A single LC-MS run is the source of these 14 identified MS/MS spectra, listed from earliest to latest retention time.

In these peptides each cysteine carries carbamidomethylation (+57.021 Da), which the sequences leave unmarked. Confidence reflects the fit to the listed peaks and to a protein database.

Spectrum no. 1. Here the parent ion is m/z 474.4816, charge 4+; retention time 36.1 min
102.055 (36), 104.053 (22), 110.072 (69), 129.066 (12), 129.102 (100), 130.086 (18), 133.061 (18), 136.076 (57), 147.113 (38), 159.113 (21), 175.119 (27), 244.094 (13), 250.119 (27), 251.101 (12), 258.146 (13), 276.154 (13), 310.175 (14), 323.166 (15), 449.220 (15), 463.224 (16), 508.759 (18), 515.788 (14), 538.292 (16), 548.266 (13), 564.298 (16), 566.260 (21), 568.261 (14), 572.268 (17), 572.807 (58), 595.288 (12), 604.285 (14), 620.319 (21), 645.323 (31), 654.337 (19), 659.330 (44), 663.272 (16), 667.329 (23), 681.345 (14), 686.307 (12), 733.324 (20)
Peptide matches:
1) KAEEEAKNNEALEEYK (very likely, 90%)
Formula: C80H127N21O32
Error: +0.9 ppm
Observed mass: 1893.897 Da
Marked peaks: y1-H2O at 129.102 | immonium Y at 136.076 | y1 at 147.113 | immonium E at 102.055 | y1-NH3 at 130.086 | b10++ at 572.268 | y2 at 310.175 | y4 at 568.261 | y5 at 681.345

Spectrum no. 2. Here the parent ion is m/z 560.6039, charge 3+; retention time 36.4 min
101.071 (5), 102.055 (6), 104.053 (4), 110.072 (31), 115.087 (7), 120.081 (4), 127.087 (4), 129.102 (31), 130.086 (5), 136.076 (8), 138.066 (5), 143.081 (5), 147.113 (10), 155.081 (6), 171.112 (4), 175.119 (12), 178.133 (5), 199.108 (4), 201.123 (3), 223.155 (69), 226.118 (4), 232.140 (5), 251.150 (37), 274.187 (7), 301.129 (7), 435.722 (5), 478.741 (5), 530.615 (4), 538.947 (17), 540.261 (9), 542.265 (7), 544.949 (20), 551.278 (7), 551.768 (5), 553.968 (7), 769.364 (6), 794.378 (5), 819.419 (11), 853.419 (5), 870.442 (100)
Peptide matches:
1) AATNKDEREDFEVR (very likely, 90%)
Formula: C69H110N22O27
Error: -0.7 ppm
Observed mass: 1678.790 Da
Marked peaks: y1 at 175.119 | y8++ at 540.261 | y2 at 274.187 | a2 at 115.087 | immonium E at 102.055 | y12++ at 769.364 | y6 at 794.378 | b2 at 143.081 | b3-H2O at 226.118 | immonium F at 120.081

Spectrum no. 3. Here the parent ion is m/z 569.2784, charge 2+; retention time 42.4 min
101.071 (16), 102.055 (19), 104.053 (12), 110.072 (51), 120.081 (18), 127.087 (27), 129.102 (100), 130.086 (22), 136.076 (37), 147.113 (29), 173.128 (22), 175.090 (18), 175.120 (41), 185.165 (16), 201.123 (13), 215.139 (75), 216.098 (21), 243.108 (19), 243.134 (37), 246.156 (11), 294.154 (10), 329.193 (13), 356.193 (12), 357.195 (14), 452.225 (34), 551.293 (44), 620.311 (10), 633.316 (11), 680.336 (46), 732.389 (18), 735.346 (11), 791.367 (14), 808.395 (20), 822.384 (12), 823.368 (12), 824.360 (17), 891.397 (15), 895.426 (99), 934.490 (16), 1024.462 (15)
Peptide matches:
1) LESQEVYNR (near certain, 99%)
Formula: C48H76N14O18
Error: -3.5 ppm
Observed mass: 1136.542 Da
Marked peaks: y7 at 895.426 | a2 at 215.139 | y5 at 680.336 | y4 at 551.293 | y1 at 175.120 | immonium Y at 136.076 | b2 at 243.134 | y3 at 452.225 | int. SQ at 216.098 | y6 at 808.395 | immonium E at 102.055 | immonium Q at 101.071 | y8 at 1024.462 | y6-NH3 at 791.367

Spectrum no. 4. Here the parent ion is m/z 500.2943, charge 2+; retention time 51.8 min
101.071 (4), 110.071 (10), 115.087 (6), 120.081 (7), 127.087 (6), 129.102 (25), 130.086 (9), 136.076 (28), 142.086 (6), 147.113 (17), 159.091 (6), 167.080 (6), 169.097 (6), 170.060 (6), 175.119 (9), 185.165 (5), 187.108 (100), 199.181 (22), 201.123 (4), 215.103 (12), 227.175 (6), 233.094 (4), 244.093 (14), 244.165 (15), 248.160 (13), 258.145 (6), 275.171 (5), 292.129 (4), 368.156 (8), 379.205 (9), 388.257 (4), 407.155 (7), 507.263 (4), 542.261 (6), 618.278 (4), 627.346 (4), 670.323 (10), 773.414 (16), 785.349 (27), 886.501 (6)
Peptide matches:
1) LLEQQLQK (near certain, 99%)
Formula: C44H78N12O14
Error: -2.0 ppm
Observed mass: 998.574 Da
Marked peaks: y1-H2O at 129.102 | a2 at 199.181 | y1 at 147.113 | y6 at 773.414 | y1-NH3 at 130.086 | y7 at 886.501 | b2 at 227.175 | y2-NH3 at 258.145 | y2 at 275.171 | y5-NH3 at 627.346 | y3 at 388.257 | immonium Q at 101.071

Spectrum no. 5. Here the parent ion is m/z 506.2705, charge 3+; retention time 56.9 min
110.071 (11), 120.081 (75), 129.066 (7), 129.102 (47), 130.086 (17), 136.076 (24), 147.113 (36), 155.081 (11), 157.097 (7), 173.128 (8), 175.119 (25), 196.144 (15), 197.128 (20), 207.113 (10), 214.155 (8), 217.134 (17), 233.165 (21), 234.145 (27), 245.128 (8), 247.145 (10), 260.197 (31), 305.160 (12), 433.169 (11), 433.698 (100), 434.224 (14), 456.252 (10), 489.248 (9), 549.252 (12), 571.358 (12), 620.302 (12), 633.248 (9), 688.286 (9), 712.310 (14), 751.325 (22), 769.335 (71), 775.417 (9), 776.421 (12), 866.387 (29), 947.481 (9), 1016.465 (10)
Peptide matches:
1) QLNTLTAERDDLK (very likely, 90%)
Formula: C63H109N19O24
Error: +0.3 ppm
Observed mass: 1515.790 Da
Marked peaks: y1-H2O at 129.102 | y1 at 147.113 | y2 at 260.197 | y1-NH3 at 130.086 | b11-H2O++ at 620.302 | y8 at 947.481 | a2 at 214.155
Probable co-eluting peptide: FPGYDAESK, 2+, precursor 507.23. Ions: y2 at 234.145 | b2 at 245.128 | y4 at 434.224 | y5 at 549.252 | y6 at 712.310 | y7 at 769.335 | y8 at 866.387

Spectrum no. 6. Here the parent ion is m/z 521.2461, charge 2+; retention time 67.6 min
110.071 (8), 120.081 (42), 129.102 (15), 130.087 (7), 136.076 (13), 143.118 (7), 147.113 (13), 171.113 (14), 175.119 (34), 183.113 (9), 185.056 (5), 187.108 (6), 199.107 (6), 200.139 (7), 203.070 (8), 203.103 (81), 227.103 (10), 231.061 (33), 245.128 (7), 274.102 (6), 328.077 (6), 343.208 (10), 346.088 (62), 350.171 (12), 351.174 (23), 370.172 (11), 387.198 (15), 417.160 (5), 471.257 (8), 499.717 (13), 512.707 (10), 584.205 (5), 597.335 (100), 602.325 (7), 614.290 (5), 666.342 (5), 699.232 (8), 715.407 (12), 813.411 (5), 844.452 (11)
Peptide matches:
1) DDDVPLPDR (near certain, 99%)
Formula: C43H68N12O18
Error: +0.2 ppm
Observed mass: 1040.478 Da
Marked peaks: y5 at 597.335 | b3 at 346.088 | y1 at 175.119 | b2 at 231.061 | y3 at 387.198 | y3-NH3 at 370.172 | b3-H2O at 328.077

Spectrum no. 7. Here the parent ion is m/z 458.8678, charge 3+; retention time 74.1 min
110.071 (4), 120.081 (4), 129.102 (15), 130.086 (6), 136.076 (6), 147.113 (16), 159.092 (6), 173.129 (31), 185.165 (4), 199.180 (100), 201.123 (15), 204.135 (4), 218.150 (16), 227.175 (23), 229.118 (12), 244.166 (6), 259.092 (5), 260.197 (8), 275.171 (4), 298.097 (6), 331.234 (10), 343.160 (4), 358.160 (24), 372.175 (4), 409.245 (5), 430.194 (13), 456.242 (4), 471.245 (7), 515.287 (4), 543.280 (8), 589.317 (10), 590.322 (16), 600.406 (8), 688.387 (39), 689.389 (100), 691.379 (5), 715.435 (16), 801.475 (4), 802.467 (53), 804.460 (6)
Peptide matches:
1) SICHWDWDAGK (very likely, 90%)
Formula: C61H83N17O18S
Error: -0.5 ppm
Observed mass: 1373.582 Da
Marked peaks: a2 at 173.129 | y1 at 147.113 | y1-H2O at 129.102 | b2 at 201.123 | y7-H2O++ at 430.194 | y1-NH3 at 130.086 | immonium W at 159.092 | y3 at 275.171 | immonium H at 110.071 | y2 at 204.135
Probable co-eluting peptide: ISDNLILK, 2+, precursor 458.28. Ions: y2 at 260.197 | b5 at 543.280 | y5 at 600.406 | y6 at 715.435 | y7 at 802.467

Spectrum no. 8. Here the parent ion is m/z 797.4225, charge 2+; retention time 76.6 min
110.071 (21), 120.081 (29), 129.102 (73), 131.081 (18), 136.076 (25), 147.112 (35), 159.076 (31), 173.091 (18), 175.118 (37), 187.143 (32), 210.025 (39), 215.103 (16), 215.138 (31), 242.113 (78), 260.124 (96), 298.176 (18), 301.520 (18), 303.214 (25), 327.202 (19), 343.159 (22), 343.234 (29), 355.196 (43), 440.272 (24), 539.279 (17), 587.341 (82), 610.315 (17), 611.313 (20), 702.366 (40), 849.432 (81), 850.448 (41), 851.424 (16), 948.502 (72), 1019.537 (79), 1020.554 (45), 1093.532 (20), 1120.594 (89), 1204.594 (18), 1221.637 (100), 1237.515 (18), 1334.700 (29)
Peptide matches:
1) SATLTTAVFDFHRK (near certain, 99%)
Formula: C72H112N20O21
Error: -0.4 ppm
Observed mass: 1592.830 Da
Marked peaks: y10 at 1221.637 | b3 at 260.124 | y9 at 1120.594 | y4 at 587.341 | y6 at 849.432 | y8 at 1019.537 | b3-H2O at 242.113 | y1-H2O at 129.102 | y7 at 948.502 | b4-H2O at 355.196 | y5 at 702.366 | y1 at 147.112 | int. TL-CO at 187.143 | b2 at 159.076 | int. TL at 215.138 | y11 at 1334.700 | immonium F at 120.081 | y2 at 303.214 | y3 at 440.272 | immonium H at 110.071 | y10++ at 611.313 | y10-NH3 at 1204.594 | a2 at 131.081 | int. AT at 173.091

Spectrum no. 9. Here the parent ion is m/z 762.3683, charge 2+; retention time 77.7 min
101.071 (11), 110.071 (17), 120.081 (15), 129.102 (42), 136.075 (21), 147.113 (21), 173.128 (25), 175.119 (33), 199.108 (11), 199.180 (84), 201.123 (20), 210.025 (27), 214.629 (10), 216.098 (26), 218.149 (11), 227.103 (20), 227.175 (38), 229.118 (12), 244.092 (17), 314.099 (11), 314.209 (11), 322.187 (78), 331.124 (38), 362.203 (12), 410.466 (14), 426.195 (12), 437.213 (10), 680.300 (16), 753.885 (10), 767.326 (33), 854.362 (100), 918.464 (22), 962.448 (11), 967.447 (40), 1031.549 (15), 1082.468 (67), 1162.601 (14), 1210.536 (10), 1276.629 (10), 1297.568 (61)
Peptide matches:
1) ILSQDISSNEDFR (near certain, 99%)
Formula: C64H102N18O25
Error: -2.8 ppm
Observed mass: 1522.722 Da
Marked peaks: y7 at 854.362 | a2 at 199.180 | y2 at 322.187 | y9 at 1082.468 | y11 at 1297.568 | y8 at 967.447 | b2 at 227.175 | int. SQD at 331.124 | y1 at 175.119 | y6 at 767.326 | int. SQ at 216.098 | int. LS-CO at 173.128 | int. LS at 201.123 | int. QD at 244.092 | y5 at 680.300 | immonium F at 120.081 | int. DI at 229.118 | b3 at 314.209 | immonium Q at 101.071 | y10 at 1210.536 | y3 at 437.213

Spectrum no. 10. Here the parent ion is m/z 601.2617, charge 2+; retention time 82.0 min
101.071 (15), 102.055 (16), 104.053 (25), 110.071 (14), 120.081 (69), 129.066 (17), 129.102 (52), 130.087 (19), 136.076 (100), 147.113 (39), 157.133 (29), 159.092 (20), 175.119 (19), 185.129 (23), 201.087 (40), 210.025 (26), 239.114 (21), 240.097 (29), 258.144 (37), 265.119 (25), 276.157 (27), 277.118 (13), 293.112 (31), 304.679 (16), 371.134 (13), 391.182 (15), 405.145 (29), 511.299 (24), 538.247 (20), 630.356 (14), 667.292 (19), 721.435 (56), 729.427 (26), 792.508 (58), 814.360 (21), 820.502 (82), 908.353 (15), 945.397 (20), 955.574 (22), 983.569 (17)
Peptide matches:
1) QQMFEFDEK (near certain, 99%)
Formula: C53H76N12O18S
Error: -2.7 ppm
Observed mass: 1200.509 Da
Marked peaks: immonium F at 120.081 | y1-H2O at 129.102 | y1 at 147.113 | y2-H2O at 258.144 | b2-NH3 at 240.097 | y2 at 276.157 | immonium M at 104.053 | b2-H2O at 239.114 | y6 at 814.360 | y4 at 538.247 | y7 at 945.397 | y1-NH3 at 130.087 | y5 at 667.292 | immonium E at 102.055 | y3 at 391.182 | a1 at 101.071 | b7-H2O at 908.353 | b3-NH3 at 371.134

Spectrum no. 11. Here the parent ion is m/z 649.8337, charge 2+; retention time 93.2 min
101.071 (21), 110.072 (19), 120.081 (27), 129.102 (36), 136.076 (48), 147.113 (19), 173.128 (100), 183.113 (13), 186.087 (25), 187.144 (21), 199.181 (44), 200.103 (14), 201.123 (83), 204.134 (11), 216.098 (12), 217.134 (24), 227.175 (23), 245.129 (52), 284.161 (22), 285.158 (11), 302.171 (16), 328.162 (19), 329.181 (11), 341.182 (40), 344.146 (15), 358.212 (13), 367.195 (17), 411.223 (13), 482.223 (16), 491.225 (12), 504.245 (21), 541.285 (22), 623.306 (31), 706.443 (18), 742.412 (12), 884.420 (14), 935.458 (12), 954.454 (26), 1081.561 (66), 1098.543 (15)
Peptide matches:
1) TVTINFPDKYT (near certain, 99%)
Formula: C60H91N13O19
Error: -2.0 ppm
Observed mass: 1297.653 Da
Marked peaks: a2 at 173.128 | b2 at 201.123 | immonium Y at 136.076 | int. PDK at 341.182 | y5 at 623.306 | immonium F at 120.081 | b3-H2O at 284.161 | int. PDKY at 504.245 | b3 at 302.171 | y9 at 1098.543 | y7 at 884.420 | b2-H2O at 183.113 | y3 at 411.223 | int. TIN at 329.181

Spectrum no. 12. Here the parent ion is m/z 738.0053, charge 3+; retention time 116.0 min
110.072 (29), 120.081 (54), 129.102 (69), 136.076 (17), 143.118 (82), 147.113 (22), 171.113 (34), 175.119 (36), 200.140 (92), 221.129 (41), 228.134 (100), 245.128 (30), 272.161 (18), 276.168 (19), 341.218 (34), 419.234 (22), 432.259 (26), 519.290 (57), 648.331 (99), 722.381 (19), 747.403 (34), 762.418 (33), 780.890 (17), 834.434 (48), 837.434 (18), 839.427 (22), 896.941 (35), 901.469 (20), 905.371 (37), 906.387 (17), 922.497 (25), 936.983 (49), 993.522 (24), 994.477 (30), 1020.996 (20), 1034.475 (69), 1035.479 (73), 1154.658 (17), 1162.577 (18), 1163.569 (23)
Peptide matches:
1) NILSVNAEDFDCSVESGVTR (very likely, 90%)
Formula: C91H146N26O36S
Error: -7.8 ppm
Observed mass: 2210.994 Da
Marked peaks: b2 at 228.134 | y6 at 648.331 | a2 at 200.140 | y5 at 519.290 | immonium F at 120.081 | y8 at 834.434 | y1 at 175.119 | y7 at 747.403 | b3 at 341.218 | y9 at 994.477 | y4 at 432.259 | y2 at 276.168

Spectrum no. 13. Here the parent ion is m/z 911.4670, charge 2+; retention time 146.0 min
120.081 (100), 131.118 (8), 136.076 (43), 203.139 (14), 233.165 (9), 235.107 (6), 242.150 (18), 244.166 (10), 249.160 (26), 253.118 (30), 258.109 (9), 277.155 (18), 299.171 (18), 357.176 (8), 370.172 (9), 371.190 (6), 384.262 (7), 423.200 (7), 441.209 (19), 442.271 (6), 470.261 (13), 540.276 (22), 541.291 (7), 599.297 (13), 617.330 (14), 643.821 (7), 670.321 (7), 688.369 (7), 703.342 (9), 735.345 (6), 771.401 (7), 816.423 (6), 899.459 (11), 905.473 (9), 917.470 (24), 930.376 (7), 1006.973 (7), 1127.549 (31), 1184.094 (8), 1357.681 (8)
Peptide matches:
1) VGEALFATQPGSGAAVYLA (very likely, 90%)
Formula: C83H128N20O26
Error: -6.3 ppm
Observed mass: 1820.919 Da
Marked peaks: immonium F at 120.081 | immonium Y at 136.076 | int. YL-CO at 249.160 | b9 at 917.470 | int. PGSGAA at 441.209 | int. AAV at 242.150 | int. YL at 277.155 | int. GAAV at 299.171 | y2 at 203.139 | b6 at 617.330 | b5 at 470.261 | b9-H2O at 899.459 | int. GEA at 258.109 | y10 at 905.473 | int. QPGS at 370.172 | b4 at 357.176 | b15 at 1357.681 | b8-H2O at 771.401 | b7 at 688.369

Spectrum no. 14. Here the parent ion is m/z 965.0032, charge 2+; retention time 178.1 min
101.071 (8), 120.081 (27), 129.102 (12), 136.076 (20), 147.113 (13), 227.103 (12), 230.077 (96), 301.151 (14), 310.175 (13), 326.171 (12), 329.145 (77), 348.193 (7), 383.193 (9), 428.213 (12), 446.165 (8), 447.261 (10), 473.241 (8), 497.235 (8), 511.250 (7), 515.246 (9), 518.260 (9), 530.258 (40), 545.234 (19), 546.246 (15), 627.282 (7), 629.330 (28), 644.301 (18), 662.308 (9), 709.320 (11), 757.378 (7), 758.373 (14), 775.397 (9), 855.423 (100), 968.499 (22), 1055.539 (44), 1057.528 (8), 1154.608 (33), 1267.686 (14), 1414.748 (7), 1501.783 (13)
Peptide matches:
1) DNVVSFLVSLPEVGYYK (near certain, 99%)
Formula: C91H137N19O27
Error: -0.7 ppm
Observed mass: 1927.992 Da
Marked peaks: y7 at 855.423 | b2 at 230.077 | b3 at 329.145 | y9 at 1055.539 | y4 at 530.258 | y10 at 1154.608 | y5 at 629.330 | immonium F at 120.081 | y8 at 968.499 | immonium Y at 136.076 | b6-H2O at 644.301 | y11 at 1267.686 | y6 at 758.373 | a3 at 301.151 | y1 at 147.113 | y2 at 310.175 | y13 at 1501.783 | y1-H2O at 129.102 | b4 at 428.213 | int. PE at 227.103 | int. PEV at 326.171 | int. PEVGYY at 709.320 | int. VSFL at 447.261 | b7 at 775.397 | int. PEVG at 383.193 | b6 at 662.308 | b5 at 515.246 | y3 at 473.241 | b5-H2O at 497.235 | b7-H2O at 757.378 | y12 at 1414.748 | int. SFL at 348.193

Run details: Source species: Dreissena rostriformis bugensis. Recorded for this sample: material: digestive gland. Cleavage enzyme: trypsin. For these measurements the instrument was Q Exactive HF-X.